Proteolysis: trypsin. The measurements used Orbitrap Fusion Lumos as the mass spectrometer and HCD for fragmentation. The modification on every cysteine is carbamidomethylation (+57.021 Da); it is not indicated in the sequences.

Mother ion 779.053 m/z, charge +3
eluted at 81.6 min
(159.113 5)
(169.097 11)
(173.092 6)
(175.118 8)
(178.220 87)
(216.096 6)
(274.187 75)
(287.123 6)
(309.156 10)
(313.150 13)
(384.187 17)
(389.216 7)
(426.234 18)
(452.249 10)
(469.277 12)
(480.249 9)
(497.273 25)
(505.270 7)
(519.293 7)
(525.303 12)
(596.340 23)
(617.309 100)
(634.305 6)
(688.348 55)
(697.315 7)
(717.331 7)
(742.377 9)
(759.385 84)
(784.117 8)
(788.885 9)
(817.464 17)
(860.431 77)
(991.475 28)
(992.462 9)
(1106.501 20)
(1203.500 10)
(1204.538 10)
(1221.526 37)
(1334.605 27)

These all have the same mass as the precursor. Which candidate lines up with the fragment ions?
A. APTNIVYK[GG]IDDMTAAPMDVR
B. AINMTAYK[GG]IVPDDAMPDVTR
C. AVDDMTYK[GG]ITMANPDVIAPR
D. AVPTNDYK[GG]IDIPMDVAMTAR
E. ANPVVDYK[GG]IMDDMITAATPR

APTNIVYK[GG]IDDMTAAPMDVR, option A.

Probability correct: 99%
Labelled peaks: {"b2+": 169.097, "int(TA)": 173.092, "y1+": 175.118, "int(TN)": 216.096, "y2+": 274.187, "y5++": 309.156, "int(PTN)": 313.150, "b4+": 384.187, "y3+": 389.216, "int(PTNI)": 426.234, "a5+": 469.277, "b5-NH3+": 480.249, "b5+": 497.273, "int(YK[GG]I)": 519.293, "int(PTNIV)": 525.303, "b6+": 596.340, "y5+": 617.309, "y6+": 688.348, "b7-NH3+": 742.377, "y7+": 759.385, "b13++": 788.885, "y8+": 860.431, "y9+": 991.475, "y10+": 1106.501, "y11-H2O+": 1203.500, "y11+": 1221.526, "y12+": 1334.605}